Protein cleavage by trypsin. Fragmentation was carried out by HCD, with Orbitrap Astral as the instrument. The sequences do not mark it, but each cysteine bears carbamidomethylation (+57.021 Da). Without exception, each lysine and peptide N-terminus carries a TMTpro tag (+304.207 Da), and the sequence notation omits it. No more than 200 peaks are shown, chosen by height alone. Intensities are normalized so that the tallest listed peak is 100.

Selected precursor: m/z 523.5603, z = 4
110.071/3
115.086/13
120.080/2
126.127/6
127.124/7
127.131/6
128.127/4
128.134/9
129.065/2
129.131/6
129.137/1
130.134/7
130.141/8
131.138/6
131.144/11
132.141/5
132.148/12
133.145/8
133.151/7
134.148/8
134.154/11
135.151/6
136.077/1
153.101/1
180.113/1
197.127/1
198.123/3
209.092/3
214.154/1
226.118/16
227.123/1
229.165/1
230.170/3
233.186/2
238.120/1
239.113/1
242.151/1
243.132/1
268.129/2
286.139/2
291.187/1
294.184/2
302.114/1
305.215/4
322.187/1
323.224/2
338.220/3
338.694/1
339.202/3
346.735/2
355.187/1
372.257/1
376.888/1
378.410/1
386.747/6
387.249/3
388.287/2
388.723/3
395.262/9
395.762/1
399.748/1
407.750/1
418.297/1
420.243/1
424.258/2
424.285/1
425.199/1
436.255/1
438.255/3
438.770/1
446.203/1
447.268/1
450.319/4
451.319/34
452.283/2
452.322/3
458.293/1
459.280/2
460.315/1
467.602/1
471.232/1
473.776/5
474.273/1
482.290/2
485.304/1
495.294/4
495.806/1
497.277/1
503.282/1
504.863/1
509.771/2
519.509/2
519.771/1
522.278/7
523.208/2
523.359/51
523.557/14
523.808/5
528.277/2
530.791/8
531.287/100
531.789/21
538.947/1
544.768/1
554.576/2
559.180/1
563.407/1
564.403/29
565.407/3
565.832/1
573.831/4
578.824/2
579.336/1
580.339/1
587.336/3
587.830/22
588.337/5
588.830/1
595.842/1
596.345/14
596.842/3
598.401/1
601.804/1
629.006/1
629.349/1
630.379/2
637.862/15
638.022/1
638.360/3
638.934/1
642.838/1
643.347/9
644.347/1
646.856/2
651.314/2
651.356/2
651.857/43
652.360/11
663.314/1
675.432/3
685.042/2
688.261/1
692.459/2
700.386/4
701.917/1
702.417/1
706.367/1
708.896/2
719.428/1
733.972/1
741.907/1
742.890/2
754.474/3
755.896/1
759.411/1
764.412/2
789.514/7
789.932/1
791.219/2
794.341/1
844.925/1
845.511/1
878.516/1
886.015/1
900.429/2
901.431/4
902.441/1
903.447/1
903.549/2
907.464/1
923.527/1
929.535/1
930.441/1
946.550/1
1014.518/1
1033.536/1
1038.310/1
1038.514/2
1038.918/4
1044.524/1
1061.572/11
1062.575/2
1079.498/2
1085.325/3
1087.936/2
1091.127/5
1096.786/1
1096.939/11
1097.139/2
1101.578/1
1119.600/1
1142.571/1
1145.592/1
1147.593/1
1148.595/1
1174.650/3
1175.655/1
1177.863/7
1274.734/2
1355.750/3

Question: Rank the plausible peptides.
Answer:
1) RWEVADLQPQLK (99%)

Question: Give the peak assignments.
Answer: y1 = 451.319, y2 = 564.403, y3 = 692.459, y3^2 = 346.735, y4 = 789.514, y4^2 = 395.262, b3^2 = 388.723, b4^2 = 438.255, b5 = 946.550, b5^2 = 473.776, b6 = 1061.572, b6^2 = 531.287, b7 = 1174.650, b7^2 = 587.830, b8^2 = 651.857, b9^2 = 700.386, b10^2 = 764.412, y3-NH3 = 675.432, y3-NH3^2 = 338.220, y4-NH3^2 = 386.747, b3-NH3 = 759.411, b7-H2O^2 = 578.824, b8-NH3^2 = 643.347, b10-NH3^2 = 755.896, parent^4 = 523.557, internal QP-CO = 198.123, internal LQ-CO = 214.154, internal QP = 226.118, internal LQ = 242.151, internal VAD = 286.139, internal LQP = 339.202, cleaved tag = 305.215, reporter = 126.127, reporter = 127.124, reporter = 127.131, reporter = 128.127, reporter = 128.134, reporter = 129.131, reporter = 129.137, reporter = 130.134, reporter = 130.141, reporter = 131.138, reporter = 131.144, reporter = 132.141, reporter = 132.148, reporter = 133.145, reporter = 133.151, reporter = 134.148, reporter = 134.154, reporter = 135.151, internal QP M+1 = 227.123, y4-NH3^2 M+1 = 387.249, y4^2 M+1 = 395.762, y1 M+1 = 452.322, b5^2 M+1 = 474.273, parent^4 M+1 = 523.808, b6^2 M+1 = 531.789, y2 M+1 = 565.407, b7^2 M+1 = 588.337, b8^2 M+1 = 652.360, b6 M+1 = 1062.575, b7 M+1 = 1175.655

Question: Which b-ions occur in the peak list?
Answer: b3, b4, b5, b6, b7, b8, b9 and b10.

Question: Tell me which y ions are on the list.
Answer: y1, y2, y3 and y4.